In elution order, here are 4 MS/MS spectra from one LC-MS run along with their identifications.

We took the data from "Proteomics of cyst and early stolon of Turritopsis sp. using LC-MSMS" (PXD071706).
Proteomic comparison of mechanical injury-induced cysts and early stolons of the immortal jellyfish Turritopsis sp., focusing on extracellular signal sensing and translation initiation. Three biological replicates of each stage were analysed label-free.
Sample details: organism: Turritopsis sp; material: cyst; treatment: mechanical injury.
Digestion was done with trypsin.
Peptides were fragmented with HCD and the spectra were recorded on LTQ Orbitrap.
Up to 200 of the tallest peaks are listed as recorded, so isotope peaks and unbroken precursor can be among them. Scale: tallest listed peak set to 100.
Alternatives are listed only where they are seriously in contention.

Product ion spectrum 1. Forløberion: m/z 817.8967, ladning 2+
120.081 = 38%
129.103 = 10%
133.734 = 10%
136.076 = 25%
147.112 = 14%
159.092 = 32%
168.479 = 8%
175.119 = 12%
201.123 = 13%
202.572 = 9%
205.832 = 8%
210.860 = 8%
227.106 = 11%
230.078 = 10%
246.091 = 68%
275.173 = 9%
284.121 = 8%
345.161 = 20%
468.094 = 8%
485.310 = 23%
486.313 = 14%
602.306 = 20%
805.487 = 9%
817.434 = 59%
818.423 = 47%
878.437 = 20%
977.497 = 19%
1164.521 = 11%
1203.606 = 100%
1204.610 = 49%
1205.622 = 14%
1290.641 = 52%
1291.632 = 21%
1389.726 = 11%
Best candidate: MNVSPEVNFEELAR
Chance of being right: 0.90
Error: +1.1 ppm
Intensity explained: 53%
Order not shown by the fragments: M1-N2, P5-E6, N8-A13
Identified fragments:
- 120.081: imm(F)
- 175.119: y1
- 246.091: b2
- 345.161: b3
- 602.306: y10^2+
- 878.437: y7
- 977.497: y8
- 1203.606: y10
- 1204.610: y10 isotope
- 1205.622: y10 2nd isotope
- 1290.641: y11
- 1389.726: y12

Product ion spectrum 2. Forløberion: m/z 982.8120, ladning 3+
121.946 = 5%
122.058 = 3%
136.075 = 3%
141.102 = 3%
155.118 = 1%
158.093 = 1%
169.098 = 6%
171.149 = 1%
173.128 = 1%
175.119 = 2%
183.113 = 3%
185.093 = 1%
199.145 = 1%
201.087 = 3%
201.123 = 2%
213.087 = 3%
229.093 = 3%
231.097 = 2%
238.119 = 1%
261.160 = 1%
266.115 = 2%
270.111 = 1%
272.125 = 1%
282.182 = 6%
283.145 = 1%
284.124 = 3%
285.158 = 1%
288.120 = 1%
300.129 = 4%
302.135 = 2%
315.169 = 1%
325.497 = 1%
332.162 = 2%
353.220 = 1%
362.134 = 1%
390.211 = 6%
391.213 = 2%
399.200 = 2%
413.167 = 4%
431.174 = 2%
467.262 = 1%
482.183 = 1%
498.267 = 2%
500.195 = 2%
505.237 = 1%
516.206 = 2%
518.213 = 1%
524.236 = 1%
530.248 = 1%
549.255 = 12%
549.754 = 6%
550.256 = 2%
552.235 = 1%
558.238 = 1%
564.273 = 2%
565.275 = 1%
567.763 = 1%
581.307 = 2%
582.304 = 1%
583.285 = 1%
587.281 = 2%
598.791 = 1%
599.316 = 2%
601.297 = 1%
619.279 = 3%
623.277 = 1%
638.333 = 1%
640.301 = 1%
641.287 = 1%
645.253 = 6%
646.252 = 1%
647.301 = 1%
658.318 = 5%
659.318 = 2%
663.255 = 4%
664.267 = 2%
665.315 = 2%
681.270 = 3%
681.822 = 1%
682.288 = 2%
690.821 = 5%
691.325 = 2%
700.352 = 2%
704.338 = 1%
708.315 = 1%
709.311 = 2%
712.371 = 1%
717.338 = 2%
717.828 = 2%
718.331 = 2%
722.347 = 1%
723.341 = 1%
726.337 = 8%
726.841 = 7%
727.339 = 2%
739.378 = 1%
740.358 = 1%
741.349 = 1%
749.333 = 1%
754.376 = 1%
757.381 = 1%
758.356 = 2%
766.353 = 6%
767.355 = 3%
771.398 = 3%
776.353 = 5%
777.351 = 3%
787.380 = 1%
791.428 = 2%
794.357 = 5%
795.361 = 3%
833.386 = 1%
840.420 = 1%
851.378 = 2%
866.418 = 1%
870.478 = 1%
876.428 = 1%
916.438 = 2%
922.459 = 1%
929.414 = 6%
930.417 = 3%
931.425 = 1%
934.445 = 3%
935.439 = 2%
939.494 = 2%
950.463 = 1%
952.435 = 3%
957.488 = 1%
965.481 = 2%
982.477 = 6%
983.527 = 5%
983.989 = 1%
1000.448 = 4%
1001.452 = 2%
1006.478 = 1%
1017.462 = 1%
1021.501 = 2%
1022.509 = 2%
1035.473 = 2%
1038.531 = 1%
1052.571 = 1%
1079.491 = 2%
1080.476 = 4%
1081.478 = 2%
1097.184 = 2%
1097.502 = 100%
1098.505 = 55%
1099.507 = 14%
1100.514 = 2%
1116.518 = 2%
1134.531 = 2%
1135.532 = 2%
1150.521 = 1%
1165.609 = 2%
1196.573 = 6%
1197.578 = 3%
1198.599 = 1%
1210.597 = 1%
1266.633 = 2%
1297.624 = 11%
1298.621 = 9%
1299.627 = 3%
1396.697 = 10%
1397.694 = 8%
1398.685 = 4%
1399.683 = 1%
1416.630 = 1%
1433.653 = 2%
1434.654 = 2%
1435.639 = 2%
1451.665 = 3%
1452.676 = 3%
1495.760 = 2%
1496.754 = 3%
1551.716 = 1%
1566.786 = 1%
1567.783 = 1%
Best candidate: ETAESYLGSTVKNAVVTVPAYFNDSQR
Chance of being right: 0.90
Error: -9.0 ppm
Intensity explained: 64%
Order not shown by the fragments: E1-T2, S9-K12, S25-Q26
Identified fragments:
- 136.075: imm(Y)
- 141.102: internal PA-CO
- 158.093: y1-NH3
- 169.098: internal PA
- 171.149: internal VV-CO
- 173.128: internal TV-CO
- 175.119: y1
- 183.113: internal TV-H2O
- 199.145: internal VV
- 201.087: internal AE
- 201.123: internal TV
- 213.087: b2-H2O
- 231.097: b2
- 270.111: internal AES-H2O
- 284.124: b3-H2O
- 285.158: internal NAV
- 288.120: internal AES
- 302.135: b3
- 332.162: internal PAY
- 390.211: y3
- 391.213: y3 isotope
- 413.167: b4-H2O
- 431.174: b4
- 500.195: b5-H2O
- 505.237: y4
- 518.213: b5
- 549.255: y9^2+
- 549.754: y9^2+ isotope
- 550.256: y9^2+ 2nd isotope
- 598.791: y10^2+
- 619.279: y5
- 640.301: y11-H2O^2+
- 663.255: b6-H2O
- 681.270: b6
- 681.822: b13-H2O^2+
- 739.378: y13-H2O^2+
- 766.353: y6
- 767.355: y6 isotope
- 776.353: b7-H2O
- 777.351: b7-H2O isotope
- 794.357: b7
- 795.361: b7 isotope
- 851.378: b8
- 929.414: y7
- 930.417: y7 isotope
- 931.425: y7 2nd isotope
- 1000.448: y8
- 1001.452: y8 isotope
- 1079.491: y9-H2O
- 1080.476: y9-NH3
- 1081.478: y9-NH3 isotope
- 1097.502: y9
- 1098.505: y9 isotope
- 1099.507: y9 2nd isotope
- 1100.514: y9 3rd isotope
- 1196.573: y10
- 1197.578: y10 isotope
- 1266.633: b12
- 1297.624: y11
- 1298.621: y11 isotope
- 1299.627: y11 2nd isotope
- 1396.697: y12
- 1397.694: y12 isotope
- 1495.760: y13
- 1496.754: y13 isotope
- 1566.786: y14
- 1567.783: y14 isotope

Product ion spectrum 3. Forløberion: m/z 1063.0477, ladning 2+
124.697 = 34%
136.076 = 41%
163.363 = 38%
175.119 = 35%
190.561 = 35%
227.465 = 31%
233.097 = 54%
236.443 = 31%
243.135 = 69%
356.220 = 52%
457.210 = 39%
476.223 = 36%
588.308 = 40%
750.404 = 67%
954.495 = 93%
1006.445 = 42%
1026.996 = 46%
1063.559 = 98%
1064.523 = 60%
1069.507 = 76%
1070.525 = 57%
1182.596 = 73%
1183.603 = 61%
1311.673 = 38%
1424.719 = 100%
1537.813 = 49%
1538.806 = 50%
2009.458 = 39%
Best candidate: TMLELLNQLDGFSSTSQIK
Chance of being right: 0.90
Error: +1.7 ppm
Intensity explained: 55%
Order not shown by the fragments: T1-M2, L3-L5, N7-Q8, G11-F12, S13-K19
Identified fragments:
- 233.097: b2
- 243.135: internal LE
- 356.220: internal LEL
- 457.210: b4-H2O
- 588.308: b5
- 750.404: y7
- 954.495: y9
- 1069.507: y10
- 1182.596: y11
- 1183.603: y11 isotope
- 1424.719: y13
- 1537.813: y14
- 1538.806: y14 isotope

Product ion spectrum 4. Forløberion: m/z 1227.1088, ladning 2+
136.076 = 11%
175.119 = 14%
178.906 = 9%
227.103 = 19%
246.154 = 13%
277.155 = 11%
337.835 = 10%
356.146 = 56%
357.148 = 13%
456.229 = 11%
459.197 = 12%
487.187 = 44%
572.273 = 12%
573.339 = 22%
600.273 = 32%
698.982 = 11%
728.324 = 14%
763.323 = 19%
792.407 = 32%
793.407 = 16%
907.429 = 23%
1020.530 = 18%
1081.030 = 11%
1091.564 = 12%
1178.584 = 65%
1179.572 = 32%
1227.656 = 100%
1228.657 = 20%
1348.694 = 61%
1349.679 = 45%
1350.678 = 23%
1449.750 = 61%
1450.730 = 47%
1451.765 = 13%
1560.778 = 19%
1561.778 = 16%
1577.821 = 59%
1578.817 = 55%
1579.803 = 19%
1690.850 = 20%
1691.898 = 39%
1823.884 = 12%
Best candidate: IYPEEMIQTGISAIDTMNSIAR
Chance of being right: 0.99
Error: +2.1 ppm
Intensity explained: 60%
Order not shown by the fragments: I1-Y2, P3-M6, G10-I11, T16-I20
Identified fragments:
- 136.076: imm(Y)
- 175.119: y1
- 227.103: internal PE
- 246.154: y2
- 277.155: b2
- 356.146: internal PEE
- 357.148: internal PEE isotope
- 487.187: internal PEEM
- 600.273: internal PEEMI
- 763.323: b6
- 792.407: y7
- 793.407: y7 isotope
- 907.429: y8
- 1020.530: y9
- 1091.564: y10
- 1178.584: y11
- 1348.694: y13
- 1449.750: y14
- 1560.778: y15-NH3
- 1561.778: y15-NH3 isotope
- 1577.821: y15
- 1578.817: y15 isotope
- 1690.850: y16